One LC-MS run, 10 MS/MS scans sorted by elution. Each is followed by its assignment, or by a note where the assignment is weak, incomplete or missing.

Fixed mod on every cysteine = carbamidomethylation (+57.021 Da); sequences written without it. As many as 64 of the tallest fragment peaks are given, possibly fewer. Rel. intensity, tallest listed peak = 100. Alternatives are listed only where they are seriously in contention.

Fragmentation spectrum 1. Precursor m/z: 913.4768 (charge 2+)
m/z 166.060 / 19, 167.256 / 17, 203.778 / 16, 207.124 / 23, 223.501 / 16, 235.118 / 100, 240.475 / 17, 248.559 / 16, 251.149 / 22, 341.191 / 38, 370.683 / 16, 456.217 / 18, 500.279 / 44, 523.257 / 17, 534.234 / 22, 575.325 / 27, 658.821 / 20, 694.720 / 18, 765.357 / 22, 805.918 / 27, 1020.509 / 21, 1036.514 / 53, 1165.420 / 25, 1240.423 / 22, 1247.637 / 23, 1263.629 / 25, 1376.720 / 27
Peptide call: SKPHLNIGTIGH[+15.9949]VDHGK (confidence 0.40) / other (confidence 0.60)
Fragment matches: 341.191: y3 | 456.217: y4 | 765.357: y7 | 1036.514: y10 | 1263.629: y12 | 1376.720: y13 | 805.918: y15++ | 575.325: internal PHLNI

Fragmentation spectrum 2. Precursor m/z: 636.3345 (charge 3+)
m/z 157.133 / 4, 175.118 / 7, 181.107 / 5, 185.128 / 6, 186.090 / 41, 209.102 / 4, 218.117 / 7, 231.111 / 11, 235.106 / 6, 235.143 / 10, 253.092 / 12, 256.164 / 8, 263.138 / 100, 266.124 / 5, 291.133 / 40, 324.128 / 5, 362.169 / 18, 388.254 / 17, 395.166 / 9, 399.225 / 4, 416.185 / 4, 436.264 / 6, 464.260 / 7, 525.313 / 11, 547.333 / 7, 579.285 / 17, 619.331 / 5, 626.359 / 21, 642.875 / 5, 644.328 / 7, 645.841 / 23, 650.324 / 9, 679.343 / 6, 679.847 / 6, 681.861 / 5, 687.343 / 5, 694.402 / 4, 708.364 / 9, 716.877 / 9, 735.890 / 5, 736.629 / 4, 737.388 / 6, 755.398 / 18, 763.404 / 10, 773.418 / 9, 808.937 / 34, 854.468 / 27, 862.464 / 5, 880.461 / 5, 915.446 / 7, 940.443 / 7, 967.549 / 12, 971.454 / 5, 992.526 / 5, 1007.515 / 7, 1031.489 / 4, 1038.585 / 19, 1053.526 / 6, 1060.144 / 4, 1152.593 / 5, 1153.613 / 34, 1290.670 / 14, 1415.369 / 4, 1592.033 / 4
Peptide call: FE[+14.0157]ALAAHDAIVETHGALK (confidence 0.90)
Fragment matches: 388.254: y4 | 525.313: y5 | 626.359: y6 | 755.398: y7 | 854.468: y8 | 967.549: y9 | 1038.585: y10 | 1153.613: y11 | 1290.670: y12 | 645.841: y12++ | 716.877: y14++ | 773.418: y15++ | 808.937: y16++ | 880.461: y17++ | 291.133: b2 | 362.169: b3 | 940.443: b9 | 1053.526: b10 | 1152.593: b11 | 737.388: y7-H2O | 708.364: y14-NH3++ | 263.138: a2 | 157.133: internal AL-CO | 181.107: internal AH-CO | 185.128: internal AL | 209.102: internal AH | 253.092: internal HD | 256.164: internal ALA | 266.124: internal HGA | 324.128: internal AHD | 395.166: internal AAHD

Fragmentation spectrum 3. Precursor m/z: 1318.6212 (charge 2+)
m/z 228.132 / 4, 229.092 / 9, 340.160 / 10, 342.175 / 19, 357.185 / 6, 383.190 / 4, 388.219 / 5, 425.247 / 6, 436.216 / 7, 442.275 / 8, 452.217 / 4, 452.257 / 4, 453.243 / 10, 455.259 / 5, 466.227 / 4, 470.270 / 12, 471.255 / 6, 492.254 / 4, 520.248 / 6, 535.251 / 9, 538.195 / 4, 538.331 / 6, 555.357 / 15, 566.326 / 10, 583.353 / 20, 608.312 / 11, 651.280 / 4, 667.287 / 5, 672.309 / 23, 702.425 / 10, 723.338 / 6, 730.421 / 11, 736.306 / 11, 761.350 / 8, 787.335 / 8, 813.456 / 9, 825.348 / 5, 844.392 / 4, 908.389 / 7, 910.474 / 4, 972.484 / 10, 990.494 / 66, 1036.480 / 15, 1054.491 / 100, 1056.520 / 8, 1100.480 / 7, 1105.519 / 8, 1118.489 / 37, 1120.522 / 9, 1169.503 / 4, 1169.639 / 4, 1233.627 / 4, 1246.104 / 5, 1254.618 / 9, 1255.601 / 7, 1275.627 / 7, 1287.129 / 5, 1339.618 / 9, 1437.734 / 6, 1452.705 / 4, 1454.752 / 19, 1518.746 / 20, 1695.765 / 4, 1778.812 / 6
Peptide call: KNNLIFM[+15.9949]NEIGLDPGIDHM[+31.9898]SAMK (confidence 0.35) / other (confidence 0.65)
Fragment matches: 436.216: y4 | 736.306: y6 | 1118.489: y10 | 357.185: b3 | 470.270: b4 | 583.353: b5 | 730.421: b6 | 1233.627: b10 | 1518.746: b13 | 1100.480: y10-H2O | 340.160: b3-NH3 | 452.257: b4-H2O | 453.243: b4-NH3 | 566.326: b5-NH3 | 813.456: b7-CH4SO | 1454.752: b13-CH4SO | 442.275: a4 | 555.357: a5 | 702.425: a6 | 342.175: internal NNL | 383.190: internal GLDP | 455.259: internal NNLI | 520.248: internal PGIDH | 538.195: internal FM[+15.9949]NE

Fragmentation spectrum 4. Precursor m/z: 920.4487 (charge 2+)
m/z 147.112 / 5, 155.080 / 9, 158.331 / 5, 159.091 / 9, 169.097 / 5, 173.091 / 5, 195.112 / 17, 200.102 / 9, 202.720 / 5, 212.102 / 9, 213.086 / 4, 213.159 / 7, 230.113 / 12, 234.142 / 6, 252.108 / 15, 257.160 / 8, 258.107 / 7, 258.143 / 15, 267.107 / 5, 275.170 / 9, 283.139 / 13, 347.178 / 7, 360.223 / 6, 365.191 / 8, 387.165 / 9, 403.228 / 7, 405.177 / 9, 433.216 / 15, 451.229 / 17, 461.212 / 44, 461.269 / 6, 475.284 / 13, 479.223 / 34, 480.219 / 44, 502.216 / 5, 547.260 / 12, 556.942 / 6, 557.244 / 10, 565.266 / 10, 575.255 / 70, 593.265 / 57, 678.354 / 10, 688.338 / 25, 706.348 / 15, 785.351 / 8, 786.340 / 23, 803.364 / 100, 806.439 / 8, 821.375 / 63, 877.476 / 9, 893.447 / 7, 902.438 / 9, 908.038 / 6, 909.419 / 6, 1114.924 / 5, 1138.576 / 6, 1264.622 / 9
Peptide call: AGATQFGSGWAW[+31.9898]LTVQK (confidence 0.40) / other (confidence 0.60)
Fragment matches: 147.112: y1 | 275.170: y2 | 475.284: y4 | 806.439: y6 | 877.476: y7 | 1264.622: y11 | 706.348: y12++ | 200.102: b3 | 257.160: y2-H2O | 258.143: y2-NH3 | 283.139: b4-H2O | 159.091: W immonium

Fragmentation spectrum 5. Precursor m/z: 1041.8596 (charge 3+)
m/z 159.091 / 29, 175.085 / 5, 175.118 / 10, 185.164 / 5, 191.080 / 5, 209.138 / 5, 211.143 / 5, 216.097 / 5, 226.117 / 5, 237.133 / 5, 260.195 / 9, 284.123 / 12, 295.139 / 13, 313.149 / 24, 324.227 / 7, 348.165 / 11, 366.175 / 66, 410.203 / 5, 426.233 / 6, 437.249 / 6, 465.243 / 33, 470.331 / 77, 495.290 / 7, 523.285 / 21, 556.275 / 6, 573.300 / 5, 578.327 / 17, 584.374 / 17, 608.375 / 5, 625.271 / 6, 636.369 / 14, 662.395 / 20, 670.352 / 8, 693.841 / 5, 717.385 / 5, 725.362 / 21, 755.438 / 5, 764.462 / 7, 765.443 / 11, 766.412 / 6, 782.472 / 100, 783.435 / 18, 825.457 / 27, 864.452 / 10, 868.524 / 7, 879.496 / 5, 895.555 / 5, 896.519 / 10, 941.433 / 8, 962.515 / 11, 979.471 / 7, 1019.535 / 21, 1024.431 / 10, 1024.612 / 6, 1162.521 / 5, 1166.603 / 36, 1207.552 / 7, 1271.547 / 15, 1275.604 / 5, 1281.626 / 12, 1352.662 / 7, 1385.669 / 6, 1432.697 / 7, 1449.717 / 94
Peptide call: VIP[+15.9949]QSLPYHFNIIDTPGHVDFTVEVNR (confidence 0.25) / VIPQSLPYHFNIIDTP[+15.9949]GHVDFTVEVNR (confidence 0.05) / other (confidence 0.70)
Positional isomers that this scan does not fully resolve.
Fragment matches for the leading candidate: 175.118: y1 | 717.385: y6 | 864.452: y7 | 979.471: y8 | 1352.662: y12-NH3 | 523.285: b5-H2O | 636.369: b6-H2O | 185.164: a2

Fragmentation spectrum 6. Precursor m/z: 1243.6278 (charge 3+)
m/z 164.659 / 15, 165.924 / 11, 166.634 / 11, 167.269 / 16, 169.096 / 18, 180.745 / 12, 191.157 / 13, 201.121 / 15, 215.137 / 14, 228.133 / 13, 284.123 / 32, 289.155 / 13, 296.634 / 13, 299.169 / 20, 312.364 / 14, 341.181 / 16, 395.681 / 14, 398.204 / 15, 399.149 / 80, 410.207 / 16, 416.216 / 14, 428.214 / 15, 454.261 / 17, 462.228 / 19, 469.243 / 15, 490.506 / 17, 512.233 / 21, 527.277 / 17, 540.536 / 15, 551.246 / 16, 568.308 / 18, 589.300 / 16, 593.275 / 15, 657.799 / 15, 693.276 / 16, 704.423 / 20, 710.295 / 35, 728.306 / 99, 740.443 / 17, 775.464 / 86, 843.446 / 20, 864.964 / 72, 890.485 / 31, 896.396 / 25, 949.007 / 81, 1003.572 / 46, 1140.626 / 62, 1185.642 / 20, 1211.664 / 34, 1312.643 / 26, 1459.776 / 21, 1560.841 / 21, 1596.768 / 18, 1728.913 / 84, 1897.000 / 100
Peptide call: GSITSVQAVYVPADDLTDPAPATTFAHLDATTVLSR[+28.0313] (confidence 0.35) / other (confidence 0.65)
Fragment matches: 704.423: y6 | 775.464: y7 | 890.485: y8 | 1003.572: y9 | 1140.626: y10 | 1211.664: y11 | 1459.776: y13 | 1560.841: y14 | 1728.913: y16 | 864.964: y16++ | 1897.000: y18 | 949.007: y18++ | 1312.643: y25++ | 843.446: b9 | 341.181: b4-H2O | 428.214: b5-H2O | 527.277: b6-H2O | 169.096: internal PA | 201.121: internal SI | 215.137: internal IT | 228.133: internal VQ | 284.123: internal PAD | 299.169: internal VQA | 399.149: internal PADD | 462.228: internal QAVY | 512.233: internal PADDL

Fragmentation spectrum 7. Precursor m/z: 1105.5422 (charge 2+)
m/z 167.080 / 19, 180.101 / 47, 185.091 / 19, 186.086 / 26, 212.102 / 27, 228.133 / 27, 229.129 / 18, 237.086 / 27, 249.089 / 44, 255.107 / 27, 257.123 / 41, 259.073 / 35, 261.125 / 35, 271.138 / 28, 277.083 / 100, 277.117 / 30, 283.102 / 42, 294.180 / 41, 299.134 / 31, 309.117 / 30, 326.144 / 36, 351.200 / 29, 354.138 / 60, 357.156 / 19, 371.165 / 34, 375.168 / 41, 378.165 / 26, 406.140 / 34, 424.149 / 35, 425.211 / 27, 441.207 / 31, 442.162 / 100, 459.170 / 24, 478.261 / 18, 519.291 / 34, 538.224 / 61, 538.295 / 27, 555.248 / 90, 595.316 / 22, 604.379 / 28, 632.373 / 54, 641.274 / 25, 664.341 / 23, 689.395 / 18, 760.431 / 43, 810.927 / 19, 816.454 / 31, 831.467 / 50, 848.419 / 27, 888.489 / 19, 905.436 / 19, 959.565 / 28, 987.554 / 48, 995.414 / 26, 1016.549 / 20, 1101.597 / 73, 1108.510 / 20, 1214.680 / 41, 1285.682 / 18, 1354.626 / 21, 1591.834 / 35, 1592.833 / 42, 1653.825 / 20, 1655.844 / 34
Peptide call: GGAANPSPPVGPALGAAGVNIM[+15.9949]EF (confidence 0.90)
Fragment matches: 442.162: y3 | 186.086: b3 | 257.123: b4 | 371.165: b5 | 555.248: b7 | 848.419: b10 | 905.436: b11 | 1655.844: b20 | 277.117: y2-H2O | 378.165: y3-CH4SO | 424.149: y3-H2O | 1591.834: y17-CH4SO | 354.138: b5-NH3 | 538.224: b7-NH3 | 229.129: a4 | 228.133: internal AGV | 271.138: internal GVN | 294.180: internal PPV | 299.134: internal NPS | 351.200: internal PPVG | 375.168: internal NIM[+15.9949] | 478.261: internal PSPPV | 519.291: internal PPVGPA | 1592.833: y17-CH4SO 13C

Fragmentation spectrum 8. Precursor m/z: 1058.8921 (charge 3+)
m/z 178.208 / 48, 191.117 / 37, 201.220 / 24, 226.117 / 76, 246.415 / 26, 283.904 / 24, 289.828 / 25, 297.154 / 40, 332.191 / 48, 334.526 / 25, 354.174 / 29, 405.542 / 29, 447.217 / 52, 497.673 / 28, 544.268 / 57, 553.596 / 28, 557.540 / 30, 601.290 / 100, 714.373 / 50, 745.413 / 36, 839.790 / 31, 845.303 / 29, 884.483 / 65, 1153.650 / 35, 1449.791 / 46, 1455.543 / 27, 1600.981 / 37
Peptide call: AFGDKLLYDNLNFTLPQAGIVGIIGPN[+0.9840]GAGK (confidence 0.90)
Fragment matches: 332.191: y4 | 447.217: y5 | 544.268: y6 | 601.290: y7 | 714.373: y8 | 884.483: y10 | 1153.650: y13 | 1449.791: y16 | 745.413: b7 | 191.117: a2 | 226.117: internal PQ | 297.154: internal PQA | 354.174: internal PQAG

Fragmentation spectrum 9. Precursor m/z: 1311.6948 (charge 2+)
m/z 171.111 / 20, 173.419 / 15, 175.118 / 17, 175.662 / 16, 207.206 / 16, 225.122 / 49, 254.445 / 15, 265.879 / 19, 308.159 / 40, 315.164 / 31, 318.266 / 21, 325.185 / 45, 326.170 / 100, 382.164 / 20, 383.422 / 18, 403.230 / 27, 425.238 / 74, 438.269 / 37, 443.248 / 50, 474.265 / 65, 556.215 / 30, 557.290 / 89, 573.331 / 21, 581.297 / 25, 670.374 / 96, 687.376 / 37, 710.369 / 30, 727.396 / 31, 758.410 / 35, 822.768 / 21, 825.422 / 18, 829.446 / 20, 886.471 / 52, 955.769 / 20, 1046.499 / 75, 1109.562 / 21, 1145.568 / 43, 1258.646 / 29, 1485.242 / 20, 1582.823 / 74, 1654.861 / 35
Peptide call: [+42.0106]-VTTVNIGLEAPVQIVCGAANVAAGQK (confidence 0.90)
Fragment matches: 403.230: y4 | 474.265: y5 | 573.331: y6 | 687.376: y7 | 758.410: y8 | 829.446: y9 | 886.471: y10 | 1046.499: y11 | 1145.568: y12 | 1258.646: y13 | 1582.823: y16 | 443.248: b4 | 557.290: b5 | 670.374: b6 | 727.396: b7 | 315.164: y3-NH3 | 225.122: b2-H2O | 326.170: b3-H2O | 425.238: b4-H2O | 710.369: b7-NH3 | 171.111: internal IG | 325.185: internal PVQ | 438.269: internal PVQI

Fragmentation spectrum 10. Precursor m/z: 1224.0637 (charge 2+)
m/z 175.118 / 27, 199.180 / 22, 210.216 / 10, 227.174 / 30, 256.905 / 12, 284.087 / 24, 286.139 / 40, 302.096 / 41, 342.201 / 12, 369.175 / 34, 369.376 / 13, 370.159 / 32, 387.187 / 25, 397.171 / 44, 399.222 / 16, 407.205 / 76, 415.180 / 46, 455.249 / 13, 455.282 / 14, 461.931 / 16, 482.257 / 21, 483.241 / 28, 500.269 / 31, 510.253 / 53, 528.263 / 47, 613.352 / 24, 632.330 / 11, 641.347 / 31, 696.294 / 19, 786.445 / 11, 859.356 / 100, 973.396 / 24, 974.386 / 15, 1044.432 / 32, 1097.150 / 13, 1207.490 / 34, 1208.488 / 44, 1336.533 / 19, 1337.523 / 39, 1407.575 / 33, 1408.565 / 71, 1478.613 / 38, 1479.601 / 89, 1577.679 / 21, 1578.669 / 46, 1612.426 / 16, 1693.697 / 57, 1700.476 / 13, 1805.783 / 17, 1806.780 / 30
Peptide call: EGDLLLLDVAAEYAN[+0.9840]YSSDMTR (confidence 0.75) / other (confidence 0.25)
Fragment matches: 175.118: y1 | 407.205: y3 | 696.294: y6 | 859.356: y7 | 974.386: y8 | 1208.488: y10 | 1337.523: y11 | 1408.565: y12 | 1479.601: y13 | 1578.669: y14 | 1693.697: y15 | 1806.780: y16 | 302.096: b3 | 415.180: b4 | 528.263: b5 | 641.347: b6 | 284.087: b3-H2O | 397.171: b4-H2O | 510.253: b5-H2O | 387.187: a4 | 500.269: a5 | 613.352: a6 | 199.180: internal LL-CO | 227.174: internal LL | 286.139: internal GDL | 342.201: internal DLL | 399.222: internal GDLL | 455.282: internal DLLL

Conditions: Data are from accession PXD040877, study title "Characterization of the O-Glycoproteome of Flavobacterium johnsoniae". The biological material was derived from Flavobacterium johnsoniae UW101. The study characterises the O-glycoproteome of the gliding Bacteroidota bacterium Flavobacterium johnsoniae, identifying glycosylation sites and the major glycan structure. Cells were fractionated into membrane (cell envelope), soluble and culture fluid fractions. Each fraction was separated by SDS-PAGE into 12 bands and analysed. Experimental condition: strain: UW101; material: soluble fraction; extract: SDS-PAGE gel bands, trypsin digest. Digestion was done with trypsin. Analysis was carried out on Orbitrap Fusion Lumos.